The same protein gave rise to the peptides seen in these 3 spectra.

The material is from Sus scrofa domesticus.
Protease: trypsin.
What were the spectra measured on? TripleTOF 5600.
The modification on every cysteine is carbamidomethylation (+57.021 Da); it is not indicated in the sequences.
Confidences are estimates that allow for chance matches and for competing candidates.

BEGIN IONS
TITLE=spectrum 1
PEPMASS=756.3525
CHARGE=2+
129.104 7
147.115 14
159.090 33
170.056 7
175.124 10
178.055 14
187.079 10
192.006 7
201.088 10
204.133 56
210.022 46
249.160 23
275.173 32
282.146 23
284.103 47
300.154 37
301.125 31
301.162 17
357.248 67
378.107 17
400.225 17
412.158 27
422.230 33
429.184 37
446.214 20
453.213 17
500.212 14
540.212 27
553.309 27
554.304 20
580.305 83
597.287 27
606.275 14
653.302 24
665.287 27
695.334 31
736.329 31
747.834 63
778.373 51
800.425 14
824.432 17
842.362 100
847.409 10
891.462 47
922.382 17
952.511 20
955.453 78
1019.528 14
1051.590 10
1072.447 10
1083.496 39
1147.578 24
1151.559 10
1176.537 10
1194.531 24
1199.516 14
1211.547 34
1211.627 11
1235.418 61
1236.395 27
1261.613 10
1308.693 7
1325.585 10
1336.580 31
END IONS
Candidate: WNQQIM[Oxidation]DGTFAGK (0.99)
Assigned peaks:
m/z 147.115: y1
m/z 159.090: imm(W)
m/z 204.133: y2
m/z 275.173: y3
m/z 282.146: y6-17^2+
m/z 284.103: b2-17
m/z 301.125: b2
m/z 412.158: b3-17
m/z 422.230: y4
m/z 429.184: b3
m/z 540.212: b4-17
m/z 580.305: y6
m/z 597.287: y11-18^2+
m/z 606.275: y11^2+
m/z 653.302: b5-17
m/z 695.334: y7
m/z 747.834: parent-17^2+
m/z 778.373: y8-64
m/z 842.362: y8
m/z 955.453: y9
m/z 1072.447: b9-18
m/z 1083.496: y10
m/z 1194.531: y11-17
m/z 1211.547: y11
m/z 1261.613: y12-64
m/z 1325.585: y12

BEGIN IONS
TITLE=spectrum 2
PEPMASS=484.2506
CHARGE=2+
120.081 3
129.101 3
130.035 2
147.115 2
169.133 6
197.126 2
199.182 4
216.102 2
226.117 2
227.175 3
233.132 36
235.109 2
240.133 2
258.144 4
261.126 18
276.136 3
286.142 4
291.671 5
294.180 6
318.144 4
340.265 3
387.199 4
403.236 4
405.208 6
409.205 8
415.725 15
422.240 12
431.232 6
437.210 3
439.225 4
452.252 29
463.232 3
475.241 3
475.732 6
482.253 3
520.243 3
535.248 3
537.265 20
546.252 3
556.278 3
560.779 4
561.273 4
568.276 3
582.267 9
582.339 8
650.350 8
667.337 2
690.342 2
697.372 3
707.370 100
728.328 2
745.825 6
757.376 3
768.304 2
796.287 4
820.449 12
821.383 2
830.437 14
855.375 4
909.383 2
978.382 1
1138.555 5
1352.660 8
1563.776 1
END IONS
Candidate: M[Oxidation]LGIDFQK (0.99)
Assigned peaks:
m/z 120.081: imm(F)
m/z 129.101: y1-18
m/z 147.115: y1
m/z 233.132: a2
m/z 258.144: y2-17
m/z 261.126: b2
m/z 276.136: FQ internal
m/z 286.142: GID internal
m/z 318.144: b3
m/z 403.236: a4
m/z 405.208: y3-17
m/z 422.240: y3
m/z 431.232: b4
m/z 452.252: parent-64^2+
m/z 475.241: parent-18^2+
m/z 475.732: parent-17^2+
m/z 520.243: y4-17
m/z 537.265: y4
m/z 546.252: b5
m/z 650.350: y5
m/z 690.342: y6-17
m/z 707.370: y6
m/z 820.449: y7
m/z 821.383: b7

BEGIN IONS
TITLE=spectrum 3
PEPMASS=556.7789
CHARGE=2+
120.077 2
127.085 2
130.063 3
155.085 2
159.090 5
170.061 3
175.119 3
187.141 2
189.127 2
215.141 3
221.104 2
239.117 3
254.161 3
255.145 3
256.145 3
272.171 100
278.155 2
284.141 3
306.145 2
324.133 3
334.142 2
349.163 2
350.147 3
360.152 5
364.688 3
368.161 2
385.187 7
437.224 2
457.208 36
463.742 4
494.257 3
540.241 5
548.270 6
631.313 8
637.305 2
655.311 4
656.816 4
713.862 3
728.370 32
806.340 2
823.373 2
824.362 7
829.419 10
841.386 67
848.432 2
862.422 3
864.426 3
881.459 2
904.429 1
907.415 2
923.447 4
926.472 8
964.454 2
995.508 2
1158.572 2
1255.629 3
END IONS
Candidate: WPTPPFDPR (0.99)
Assigned peaks:
m/z 159.090: imm(W)
m/z 175.119: y1
m/z 254.161: y2-18
m/z 255.145: y2-17
m/z 256.145: a2
m/z 272.171: y2
m/z 284.141: b2
m/z 360.152: PFD internal
m/z 364.688: y6^2+
m/z 385.187: b3
m/z 457.208: PPFD internal
m/z 463.742: y8^2+
m/z 548.270: parent-17^2+
m/z 631.313: y5
m/z 655.311: PTPPFD internal
m/z 728.370: y6
m/z 823.373: b7-18
m/z 829.419: y7
m/z 841.386: b7
m/z 926.472: y8

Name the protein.
Cytochrome c oxidase subunit (COX6B2, A0A8D0ZCX2).

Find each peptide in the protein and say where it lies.
MLGIDFQK (1-8), WPTPPFDPR (14-22), WNQQIMDGTFAGK (75-87).

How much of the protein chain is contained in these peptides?
The protein has 88 residues and they cover 30 of them (34%).